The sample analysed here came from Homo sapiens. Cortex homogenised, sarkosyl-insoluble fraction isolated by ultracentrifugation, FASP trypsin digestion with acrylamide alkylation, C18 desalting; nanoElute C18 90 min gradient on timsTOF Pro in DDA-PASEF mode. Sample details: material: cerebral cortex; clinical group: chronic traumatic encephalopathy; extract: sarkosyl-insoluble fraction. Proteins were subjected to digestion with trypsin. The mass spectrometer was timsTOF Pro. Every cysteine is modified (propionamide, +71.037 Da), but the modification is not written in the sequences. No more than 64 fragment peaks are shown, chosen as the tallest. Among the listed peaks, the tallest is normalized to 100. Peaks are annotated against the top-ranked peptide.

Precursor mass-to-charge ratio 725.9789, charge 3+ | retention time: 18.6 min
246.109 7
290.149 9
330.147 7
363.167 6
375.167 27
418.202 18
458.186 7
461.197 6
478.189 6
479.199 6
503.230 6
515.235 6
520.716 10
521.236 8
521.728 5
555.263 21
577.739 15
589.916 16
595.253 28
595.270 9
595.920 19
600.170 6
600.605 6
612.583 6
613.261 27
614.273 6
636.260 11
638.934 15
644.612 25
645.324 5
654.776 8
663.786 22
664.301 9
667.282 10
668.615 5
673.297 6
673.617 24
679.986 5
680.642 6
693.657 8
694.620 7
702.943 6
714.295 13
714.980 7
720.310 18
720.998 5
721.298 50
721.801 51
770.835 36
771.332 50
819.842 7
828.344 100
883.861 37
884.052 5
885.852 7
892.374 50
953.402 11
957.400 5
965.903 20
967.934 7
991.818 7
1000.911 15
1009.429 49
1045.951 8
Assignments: y2 +DR at 290.149, y3 +Q at 418.202, y4 +H at 555.263, y7 +SCH at 953.402, y8 2+ +S at 520.716, y9 2+ +N at 577.739, y10 2+ +A at 613.261, y11 2+ +T at 663.786, y12 2+ +D at 721.298, y13 2+ +V at 770.835, y14 2+ +D at 828.344, y15 2+ +Q at 892.374, y16 2+ +F at 965.903, y17 2+ +S at 1009.429, b3 +SAS at 246.109, b5 +FQ at 521.236, b6 +D at 636.260, y11-H2O 2+ at 654.776, y14-NH3 2+ at 819.842, y15-NH3 2+ at 883.861, y16-NH3 2+ at 957.400, y17-NH3 2+ at 1000.911, b4-H2O at 375.167, b5-H2O at 503.230, prec-NH3 3+ at 720.310, int. SFQ at 363.167, int. QDVD at 458.186, y12 2+ isotope at 721.801, y13 2+ isotope at 771.332
Sequence: SASFQDVDTANSSCHHQDR
Est. probability: 99%
Calculated monoisotopic mass: 2174.9036 Da
Mass error: +5.2 ppm
Share of listed intensity explained: 68%
Bond coverage: 14 of 18
Species: Homo sapiens
Observed mass: 2174.915 Da